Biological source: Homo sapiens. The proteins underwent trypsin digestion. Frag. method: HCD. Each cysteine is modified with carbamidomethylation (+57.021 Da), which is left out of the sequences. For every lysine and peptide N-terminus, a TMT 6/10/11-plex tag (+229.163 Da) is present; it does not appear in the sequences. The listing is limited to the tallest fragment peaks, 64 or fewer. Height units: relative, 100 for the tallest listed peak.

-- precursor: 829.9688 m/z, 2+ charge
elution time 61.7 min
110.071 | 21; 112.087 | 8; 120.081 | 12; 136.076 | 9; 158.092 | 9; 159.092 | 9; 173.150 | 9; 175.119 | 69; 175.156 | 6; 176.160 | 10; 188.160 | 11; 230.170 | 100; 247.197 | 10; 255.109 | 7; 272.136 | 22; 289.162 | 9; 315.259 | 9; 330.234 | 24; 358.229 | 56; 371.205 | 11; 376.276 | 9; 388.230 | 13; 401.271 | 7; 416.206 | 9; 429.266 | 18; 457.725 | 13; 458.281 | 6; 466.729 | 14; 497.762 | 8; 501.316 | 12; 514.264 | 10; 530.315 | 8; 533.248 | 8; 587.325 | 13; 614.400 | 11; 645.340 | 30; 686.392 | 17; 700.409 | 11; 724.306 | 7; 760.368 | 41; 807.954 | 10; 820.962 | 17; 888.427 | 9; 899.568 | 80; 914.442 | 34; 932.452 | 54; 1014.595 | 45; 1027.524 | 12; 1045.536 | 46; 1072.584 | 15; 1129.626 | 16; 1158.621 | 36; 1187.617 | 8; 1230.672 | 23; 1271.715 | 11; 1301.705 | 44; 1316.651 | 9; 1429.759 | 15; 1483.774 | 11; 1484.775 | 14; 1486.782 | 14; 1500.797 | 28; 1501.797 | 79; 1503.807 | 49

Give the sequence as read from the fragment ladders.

Precursor (2+) at m/z 829.9688: neutral mass 1657.923 Da.

From a start of water plus a proton (19.018), the y ions read from the C-terminal end:
y1 175.119: +156.101 = R
y2 289.162: +114.043 = N
y3 388.230: +99.068 = V
y4 501.316: +113.086 = L/I
y5 614.400: +113.084 = L/I
y 899.568: +285.168 = a gap, not read here
y 1014.595: +115.027 = D
y 1129.626: +115.031 = D
y 1230.672: +101.046 = T
y 1301.705: +71.033 = A
Going from the last y ion to the whole peptide (MH+): 357.23 = Q with the terminal +229.16

b ladder, read from the N-terminal end, beginning with a proton (1.007):
b1 358.229: +357.222 = Q with the terminal +229.16
b2 429.266: +71.037 = A
b3 530.315: +101.049 = T
b4 645.340: +115.025 = D
b5 760.368: +115.028 = D
b7 932.452: +172.084 = a gap, perhaps A + T
b8 1045.536: +113.084 = L/I
b9 1158.621: +113.085 = L/I
b10 1271.715: +113.094 = L/I
From: last b ion; to: whole peptide (MH+ - H2O); difference: 369.20 = a gap, not read here

That gives QATDD<172.084>LLLVNR; these steps do not settle the rest. L = Leu or Ile.

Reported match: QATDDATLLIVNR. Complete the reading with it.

172.084 = AT (calculated 172.085)
Whole peptide: calculated 1657.920 Da, measured 1657.923.

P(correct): 0.99
Fragment annotation:
112.09: R-NH3 immonium
158.09: y1-NH3
175.12: y1
230.17: whole tag
272.14: y2-NH3
289.16: y2
330.23: a1
358.23: b1
371.21: y3-NH3
388.23: y3
401.27: a2
429.27: b2
501.32: y4
530.32: b3
614.40: y5
645.34: b4
760.37: b5
820.96: parent-H2O^2
899.57: y8
914.44: b7-H2O
932.45: b7
1014.60: y9
1027.52: b8-H2O
1045.54: b8
1129.63: y10
1158.62: b9
1230.67: y11
1271.72: b10
1301.71: y12